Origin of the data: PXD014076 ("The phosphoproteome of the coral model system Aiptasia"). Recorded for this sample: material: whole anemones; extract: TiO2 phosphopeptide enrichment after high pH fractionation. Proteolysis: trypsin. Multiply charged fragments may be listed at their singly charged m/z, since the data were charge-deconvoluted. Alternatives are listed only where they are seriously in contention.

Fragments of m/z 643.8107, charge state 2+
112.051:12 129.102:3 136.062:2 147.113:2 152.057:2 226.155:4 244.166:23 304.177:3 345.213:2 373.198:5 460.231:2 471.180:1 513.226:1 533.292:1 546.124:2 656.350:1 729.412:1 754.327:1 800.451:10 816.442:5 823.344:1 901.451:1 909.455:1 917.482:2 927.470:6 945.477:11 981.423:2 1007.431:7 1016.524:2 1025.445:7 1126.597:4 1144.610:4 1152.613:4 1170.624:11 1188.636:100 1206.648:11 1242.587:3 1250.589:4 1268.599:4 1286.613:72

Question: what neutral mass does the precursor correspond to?
Applying (m/z − 1.00728) × 2 yields 1285.607 Da.

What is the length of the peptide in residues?
The peptide has 11 residues.

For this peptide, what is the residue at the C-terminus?
Residue: lysine (K).

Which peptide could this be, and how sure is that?
RFS[+79.9663]SPVSTTPK (95%)

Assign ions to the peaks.
y(1)-H2O+ 129.102 | y(1)+ 147.113 | y(2)-H2O+ 226.155 | y(2)+ 244.166 | b(2)+ 304.177 | y(3)+ 345.213 | b(3)-H3PO4+ 373.198 | b(4)-H3PO4+ 460.231 | b(9)-H2O++ 513.226 | y(5)+ 533.292 | b(6)-H3PO4+ 656.350 | y(7)+ 729.412 | b(6)+ 754.327 | y(8)+ 816.442 | b(7)-H2O+ 823.344 | b(9)-H3PO4+ 945.477 | b(9)-H2O+ 1025.445 | precursor+ 1286.613